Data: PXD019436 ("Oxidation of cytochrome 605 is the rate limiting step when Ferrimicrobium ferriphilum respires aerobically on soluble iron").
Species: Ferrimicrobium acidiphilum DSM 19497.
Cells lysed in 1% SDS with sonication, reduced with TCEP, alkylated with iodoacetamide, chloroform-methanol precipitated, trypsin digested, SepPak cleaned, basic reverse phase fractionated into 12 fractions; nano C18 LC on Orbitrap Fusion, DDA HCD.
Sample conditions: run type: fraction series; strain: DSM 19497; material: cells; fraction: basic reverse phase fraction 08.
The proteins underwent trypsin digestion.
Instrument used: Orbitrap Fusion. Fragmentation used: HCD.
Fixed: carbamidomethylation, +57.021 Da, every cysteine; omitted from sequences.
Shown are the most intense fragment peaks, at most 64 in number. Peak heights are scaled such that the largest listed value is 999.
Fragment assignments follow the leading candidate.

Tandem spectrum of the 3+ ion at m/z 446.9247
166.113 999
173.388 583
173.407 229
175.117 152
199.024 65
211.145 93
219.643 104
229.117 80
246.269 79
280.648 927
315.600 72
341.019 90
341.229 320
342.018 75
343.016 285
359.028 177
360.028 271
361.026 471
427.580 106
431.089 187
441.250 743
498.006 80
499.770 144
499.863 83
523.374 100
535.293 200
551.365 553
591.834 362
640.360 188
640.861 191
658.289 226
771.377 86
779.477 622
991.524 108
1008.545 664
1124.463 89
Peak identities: y2++ (166.11) | y4++ (280.65) | precursor-NH3+++ (441.25) | b9+ (1008.55) | b7+ (779.48) | b5+ (551.37) | y10++ (591.83) | b3+ (341.23) | y5-NH3+ (658.29) | y9++ (535.29) | y1+ (175.12) | y8++ (499.77) | b9-NH3+ (991.52) | b4++ (219.64) | a5+ (523.37) | internal PL (211.15) | y6-NH3+ (771.38) | internal ID (229.12)
Leading candidate: RLAPLIDNDRR, almost certain
Mods: none | Elemental formula: C56H99N21O17 | Error: -0.4 ppm | Explained intensity: 66% | Bond coverage: 8 of 10 | Neutral mass: 1337.752 Da